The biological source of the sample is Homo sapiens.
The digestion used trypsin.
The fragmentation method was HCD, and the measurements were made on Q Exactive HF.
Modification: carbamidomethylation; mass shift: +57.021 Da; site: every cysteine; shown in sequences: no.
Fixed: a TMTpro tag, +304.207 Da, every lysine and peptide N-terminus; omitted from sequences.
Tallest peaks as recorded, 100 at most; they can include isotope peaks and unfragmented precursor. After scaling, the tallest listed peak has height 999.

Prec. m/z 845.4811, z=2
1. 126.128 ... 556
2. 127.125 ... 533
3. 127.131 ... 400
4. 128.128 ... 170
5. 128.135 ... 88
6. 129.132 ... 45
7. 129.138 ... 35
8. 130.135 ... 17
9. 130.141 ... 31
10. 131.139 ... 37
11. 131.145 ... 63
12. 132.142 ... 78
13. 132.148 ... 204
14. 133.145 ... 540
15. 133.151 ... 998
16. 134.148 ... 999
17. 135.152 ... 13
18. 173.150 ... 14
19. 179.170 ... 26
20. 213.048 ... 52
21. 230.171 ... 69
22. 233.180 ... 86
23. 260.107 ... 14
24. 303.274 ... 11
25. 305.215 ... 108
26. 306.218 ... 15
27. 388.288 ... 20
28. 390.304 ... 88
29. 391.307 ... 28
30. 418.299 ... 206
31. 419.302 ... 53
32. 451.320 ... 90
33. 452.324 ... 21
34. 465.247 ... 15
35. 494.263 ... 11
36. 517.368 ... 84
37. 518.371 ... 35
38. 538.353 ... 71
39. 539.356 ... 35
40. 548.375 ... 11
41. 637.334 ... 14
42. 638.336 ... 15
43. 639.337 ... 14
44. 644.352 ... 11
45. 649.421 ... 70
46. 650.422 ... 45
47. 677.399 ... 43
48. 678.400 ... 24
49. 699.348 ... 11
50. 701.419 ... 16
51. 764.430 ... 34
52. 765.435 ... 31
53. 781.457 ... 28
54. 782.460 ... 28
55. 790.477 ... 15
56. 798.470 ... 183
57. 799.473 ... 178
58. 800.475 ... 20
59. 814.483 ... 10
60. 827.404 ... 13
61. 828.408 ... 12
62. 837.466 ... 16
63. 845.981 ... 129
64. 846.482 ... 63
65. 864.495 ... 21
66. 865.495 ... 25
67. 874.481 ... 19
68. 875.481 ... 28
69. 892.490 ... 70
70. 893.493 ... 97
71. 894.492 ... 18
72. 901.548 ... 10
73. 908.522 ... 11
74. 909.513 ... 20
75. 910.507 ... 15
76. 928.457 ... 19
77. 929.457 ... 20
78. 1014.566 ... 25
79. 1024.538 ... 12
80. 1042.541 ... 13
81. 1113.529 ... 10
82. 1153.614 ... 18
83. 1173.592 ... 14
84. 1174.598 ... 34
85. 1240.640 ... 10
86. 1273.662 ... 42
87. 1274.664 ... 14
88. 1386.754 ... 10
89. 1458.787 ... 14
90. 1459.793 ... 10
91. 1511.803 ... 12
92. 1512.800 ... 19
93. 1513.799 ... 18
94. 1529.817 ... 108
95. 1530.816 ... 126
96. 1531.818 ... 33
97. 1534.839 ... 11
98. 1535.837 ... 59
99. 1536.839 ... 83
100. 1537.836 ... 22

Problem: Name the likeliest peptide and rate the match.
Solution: IVCSQPYSK
Chance of being right: 99%
Close rivals: nothing close

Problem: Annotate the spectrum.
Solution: 126.128 reporter ion, 127.125 reporter ion, 127.131 reporter ion, 128.128 reporter ion, 128.135 reporter ion, 129.132 reporter ion, 129.138 reporter ion, 130.135 reporter ion, 130.141 reporter ion, 131.139 reporter ion, 131.145 reporter ion, 132.142 reporter ion, 132.148 reporter ion, 133.145 reporter ion, 133.151 reporter ion, 134.148 reporter ion, 135.152 reporter ion, 305.215 intact tag, 306.218 intact tag isotope, 390.304 a1, 391.307 a1 isotope, 418.299 b1, 419.302 b1 isotope, 451.320 y1, 452.324 y1 isotope, 517.368 b2, 518.371 b2 isotope, 538.353 y2, 539.356 y2 isotope, 677.399 b3, 678.400 b3 isotope, 701.419 y3, 764.430 b4, 765.435 b4 isotope, 798.470 y4, 799.473 y4 isotope, 800.475 y4 2nd isotope, 864.495 a5, 874.481 b5-H2O, 892.490 b5, 908.522 y5-H2O, 1173.592 y7